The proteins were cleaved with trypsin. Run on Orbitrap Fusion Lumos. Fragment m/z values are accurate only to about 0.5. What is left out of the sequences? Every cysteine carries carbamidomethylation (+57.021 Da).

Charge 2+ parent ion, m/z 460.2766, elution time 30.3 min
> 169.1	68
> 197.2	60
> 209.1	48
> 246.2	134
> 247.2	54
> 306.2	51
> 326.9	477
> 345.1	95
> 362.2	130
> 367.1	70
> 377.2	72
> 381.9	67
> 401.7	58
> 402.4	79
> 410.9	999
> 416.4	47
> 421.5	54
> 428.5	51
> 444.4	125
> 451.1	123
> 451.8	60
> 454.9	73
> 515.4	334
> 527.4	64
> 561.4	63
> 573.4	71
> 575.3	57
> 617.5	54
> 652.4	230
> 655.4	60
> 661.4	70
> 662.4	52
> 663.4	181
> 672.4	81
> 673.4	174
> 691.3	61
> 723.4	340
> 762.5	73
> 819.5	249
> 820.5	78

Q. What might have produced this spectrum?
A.
1. VPAHAVVAR - 99%

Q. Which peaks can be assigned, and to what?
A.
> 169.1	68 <a2>
> 197.2	60 <b2>
> 209.1	48 <?>
> 246.2	134 <y2>
> 247.2	54 <?>
> 306.2	51 <?>
> 326.9	477 <y6^2>
> 345.1	95 <y3>
> 362.2	130 <y7^2>
> 367.1	70 <?>
> 377.2	72 <a4>
> 381.9	67 <?>
> 401.7	58 <?>
> 402.4	79 <?>
> 410.9	999 <y8^2>
> 416.4	47 <?>
> 421.5	54 <?>
> 428.5	51 <?>
> 444.4	125 <y4>
> 451.1	123 <p-H2O^2>
> 451.8	60 <?>
> 454.9	73 <?>
> 515.4	334 <y5>
> 527.4	64 <?>
> 561.4	63 <?>
> 573.4	71 <?>
> 575.3	57 <b6>
> 617.5	54 <?>
> 652.4	230 <y6>
> 655.4	60 <?>
> 661.4	70 <?>
> 662.4	52 <?>
> 663.4	181 <?>
> 672.4	81 <?>
> 673.4	174 <?>
> 691.3	61 <?>
> 723.4	340 <y7>
> 762.5	73 <?>
> 819.5	249 <?>
> 820.5	78 <?>